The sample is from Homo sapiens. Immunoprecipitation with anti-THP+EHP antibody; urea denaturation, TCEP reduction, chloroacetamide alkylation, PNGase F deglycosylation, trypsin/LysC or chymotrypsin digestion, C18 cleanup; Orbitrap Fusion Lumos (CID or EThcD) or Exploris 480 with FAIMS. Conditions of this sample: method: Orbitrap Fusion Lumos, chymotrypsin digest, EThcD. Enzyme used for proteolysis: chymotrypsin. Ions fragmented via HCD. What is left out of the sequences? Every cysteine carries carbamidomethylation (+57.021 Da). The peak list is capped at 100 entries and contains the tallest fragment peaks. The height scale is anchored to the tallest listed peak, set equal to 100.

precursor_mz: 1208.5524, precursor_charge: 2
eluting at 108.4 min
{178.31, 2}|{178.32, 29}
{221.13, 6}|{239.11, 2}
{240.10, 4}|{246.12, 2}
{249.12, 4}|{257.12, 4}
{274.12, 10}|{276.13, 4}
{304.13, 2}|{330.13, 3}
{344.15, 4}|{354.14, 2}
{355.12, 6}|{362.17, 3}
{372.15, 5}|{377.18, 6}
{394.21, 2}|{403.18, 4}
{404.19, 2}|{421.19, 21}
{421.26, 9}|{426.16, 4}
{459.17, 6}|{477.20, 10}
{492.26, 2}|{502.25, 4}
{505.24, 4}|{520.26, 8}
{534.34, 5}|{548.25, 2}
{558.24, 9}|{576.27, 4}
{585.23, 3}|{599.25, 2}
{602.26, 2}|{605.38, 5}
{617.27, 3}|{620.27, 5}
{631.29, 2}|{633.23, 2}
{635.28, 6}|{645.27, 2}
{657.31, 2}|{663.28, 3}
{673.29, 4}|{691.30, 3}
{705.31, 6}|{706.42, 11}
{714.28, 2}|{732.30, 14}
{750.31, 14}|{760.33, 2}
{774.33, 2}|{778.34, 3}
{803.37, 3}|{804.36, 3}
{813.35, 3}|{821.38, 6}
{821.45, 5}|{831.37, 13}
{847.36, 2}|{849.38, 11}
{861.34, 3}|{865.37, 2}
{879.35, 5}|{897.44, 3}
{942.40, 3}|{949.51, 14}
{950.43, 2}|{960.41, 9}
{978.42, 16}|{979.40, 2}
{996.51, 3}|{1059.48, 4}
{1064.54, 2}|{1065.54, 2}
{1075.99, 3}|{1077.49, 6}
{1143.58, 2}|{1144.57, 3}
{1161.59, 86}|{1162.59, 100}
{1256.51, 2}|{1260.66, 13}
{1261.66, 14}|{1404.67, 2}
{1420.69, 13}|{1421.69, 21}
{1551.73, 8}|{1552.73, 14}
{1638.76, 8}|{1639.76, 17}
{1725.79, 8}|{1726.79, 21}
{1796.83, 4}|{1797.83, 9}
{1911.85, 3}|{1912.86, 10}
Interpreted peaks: 221.13 is a2, 249.12 is b2, 372.15 is internal QQN[Deamidated], 377.18 is b3, 404.19 is internal FQQ, 421.26 is y3, 505.24 is b4, 534.34 is y4, 602.26 is b5-H2O, 605.38 is y5, 620.27 is b5, 673.29 is b6-H2O, 691.30 is b6, 706.42 is y6, 760.33 is b7-H2O, 778.34 is b7, 821.45 is y7, 847.36 is b8-H2O, 865.37 is b8, 949.51 is y8, 1064.54 is y9, 1065.54 is y9 isotope, 1075.99 is y19-NH3^2, 1143.58 is y10-H2O, 1144.57 is y10-NH3, 1161.59 is y10, 1162.59 is y10 isotope, 1260.66 is y11, 1261.66 is y11 isotope, 1420.69 is y12, 1421.69 is y12 isotope, 1551.73 is y13, 1552.73 is y13 isotope, 1638.76 is y14, 1725.79 is y15, 1796.83 is y16, 1797.83 is y16 isotope, 1911.85 is y17
Likeliest peptide: TFQQN[Deamidated]ASSMCVPDQDTAIRVF
Match probability: 0.99
Intensity explained: 53% | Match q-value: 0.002